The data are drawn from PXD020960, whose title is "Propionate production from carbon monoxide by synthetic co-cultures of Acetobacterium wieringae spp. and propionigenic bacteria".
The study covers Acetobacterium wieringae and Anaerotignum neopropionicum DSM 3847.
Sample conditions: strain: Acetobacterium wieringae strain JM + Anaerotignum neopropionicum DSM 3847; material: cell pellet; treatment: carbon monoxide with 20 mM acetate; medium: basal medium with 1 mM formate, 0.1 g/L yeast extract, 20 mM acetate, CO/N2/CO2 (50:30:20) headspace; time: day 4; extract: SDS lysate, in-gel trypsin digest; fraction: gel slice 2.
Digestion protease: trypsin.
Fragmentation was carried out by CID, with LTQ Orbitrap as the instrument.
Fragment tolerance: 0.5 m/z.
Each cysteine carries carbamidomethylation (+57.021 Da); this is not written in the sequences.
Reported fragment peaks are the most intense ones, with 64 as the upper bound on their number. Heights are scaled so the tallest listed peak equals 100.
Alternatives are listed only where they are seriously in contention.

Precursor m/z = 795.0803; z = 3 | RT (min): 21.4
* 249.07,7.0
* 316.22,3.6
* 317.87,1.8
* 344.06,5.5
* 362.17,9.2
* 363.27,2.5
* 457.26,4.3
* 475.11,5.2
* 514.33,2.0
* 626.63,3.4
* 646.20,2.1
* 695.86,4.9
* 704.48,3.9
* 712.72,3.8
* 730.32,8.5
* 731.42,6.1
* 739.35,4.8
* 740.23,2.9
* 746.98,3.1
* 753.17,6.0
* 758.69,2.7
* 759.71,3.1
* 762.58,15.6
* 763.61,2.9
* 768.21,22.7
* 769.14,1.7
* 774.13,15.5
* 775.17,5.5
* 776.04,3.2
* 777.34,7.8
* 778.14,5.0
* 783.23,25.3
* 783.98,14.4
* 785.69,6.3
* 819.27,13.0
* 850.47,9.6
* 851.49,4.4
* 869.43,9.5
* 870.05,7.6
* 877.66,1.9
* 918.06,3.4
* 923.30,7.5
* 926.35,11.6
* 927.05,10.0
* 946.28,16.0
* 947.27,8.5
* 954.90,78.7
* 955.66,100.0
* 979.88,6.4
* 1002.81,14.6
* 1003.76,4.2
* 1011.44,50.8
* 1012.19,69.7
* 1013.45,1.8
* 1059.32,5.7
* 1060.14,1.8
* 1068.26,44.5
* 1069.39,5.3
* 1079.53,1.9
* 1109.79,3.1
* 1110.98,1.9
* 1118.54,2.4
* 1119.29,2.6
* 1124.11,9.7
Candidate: M(+15.99)TLLGNTSANITATKPM(+15.99)TASTVK, 99%
Modified residues: oxidation on M1 and oxidation on M17 | Molecular formula: C99H175N27O36S2 | Cleavages seen: 10 of 22 | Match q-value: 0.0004 | Protein's organism: Acetobacterium wieringae | Precursor neutral mass: 2382.219 Da
Fragment annotation: y19++ at 954.90, y20++ at 1011.44, y21++ at 1068.26, y20-H2O++ at 1002.81, y16++ at 819.27, y18++ at 926.35, y8+ at 850.47, y17++ at 869.43, b3+ at 362.17, b7-NH3+ at 730.32, b2+ at 249.07, b3-H2O+ at 344.06, b4+ at 475.11, y8+ isotope at 851.49, b4-H2O+ at 457.26, y12++ at 626.63, b3+ isotope at 363.27, y22++ at 1118.54, b6+ at 646.20, b5-H2O+ at 514.33, y10+ at 1079.53